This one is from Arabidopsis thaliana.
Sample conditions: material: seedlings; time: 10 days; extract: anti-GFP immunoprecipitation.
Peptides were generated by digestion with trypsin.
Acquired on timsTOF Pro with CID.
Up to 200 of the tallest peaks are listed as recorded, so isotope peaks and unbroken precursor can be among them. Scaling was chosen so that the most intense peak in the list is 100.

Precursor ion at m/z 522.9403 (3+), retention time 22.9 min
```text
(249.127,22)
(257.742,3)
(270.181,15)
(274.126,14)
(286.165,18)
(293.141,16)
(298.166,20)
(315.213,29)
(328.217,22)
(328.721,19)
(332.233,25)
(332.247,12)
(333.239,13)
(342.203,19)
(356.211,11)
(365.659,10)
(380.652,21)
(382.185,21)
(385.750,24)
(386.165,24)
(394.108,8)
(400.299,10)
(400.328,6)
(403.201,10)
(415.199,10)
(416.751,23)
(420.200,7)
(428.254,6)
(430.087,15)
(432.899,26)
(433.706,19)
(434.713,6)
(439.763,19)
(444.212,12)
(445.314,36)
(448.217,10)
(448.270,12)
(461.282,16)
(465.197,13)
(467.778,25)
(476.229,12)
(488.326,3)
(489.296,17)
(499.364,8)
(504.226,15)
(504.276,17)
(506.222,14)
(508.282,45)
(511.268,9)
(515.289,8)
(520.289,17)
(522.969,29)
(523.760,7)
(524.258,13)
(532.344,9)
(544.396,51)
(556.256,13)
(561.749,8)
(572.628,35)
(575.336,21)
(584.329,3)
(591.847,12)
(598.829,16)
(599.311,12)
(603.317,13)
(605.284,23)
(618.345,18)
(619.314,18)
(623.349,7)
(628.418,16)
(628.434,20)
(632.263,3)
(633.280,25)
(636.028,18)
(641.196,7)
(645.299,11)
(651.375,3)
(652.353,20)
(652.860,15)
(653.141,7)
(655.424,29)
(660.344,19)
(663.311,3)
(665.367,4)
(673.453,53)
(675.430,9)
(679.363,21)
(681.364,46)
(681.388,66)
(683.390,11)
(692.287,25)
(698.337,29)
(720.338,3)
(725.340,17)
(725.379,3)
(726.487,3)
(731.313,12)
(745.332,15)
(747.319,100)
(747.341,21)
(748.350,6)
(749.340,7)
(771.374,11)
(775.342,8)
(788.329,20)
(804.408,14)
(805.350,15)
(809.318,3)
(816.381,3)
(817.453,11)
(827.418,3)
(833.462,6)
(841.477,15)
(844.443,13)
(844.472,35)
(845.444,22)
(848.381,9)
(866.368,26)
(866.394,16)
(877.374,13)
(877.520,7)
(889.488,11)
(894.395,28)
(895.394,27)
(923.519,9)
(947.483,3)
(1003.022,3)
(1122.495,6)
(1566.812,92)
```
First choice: SMREEGGFEVIK[Carbamidomethyl]K 35%
Observed mass: 1565.799 Da
Peak annotations:
- 328.22: y5-H2O++
- 328.72: y5-H2O++ 13C
- 332.23: y2
- 445.31: y3
- 467.78: y8++
- 504.23: b4
- 544.40: y4
- 561.75: b10++
- 633.28: b5
- 655.42: y5-H2O
- 747.32: b7
- 866.39: a8
- 877.37: b8-NH3
- 877.52: y7
- 894.40: b8
- 895.39: b8 13C
- 1122.50: b10
- 1566.81: precursor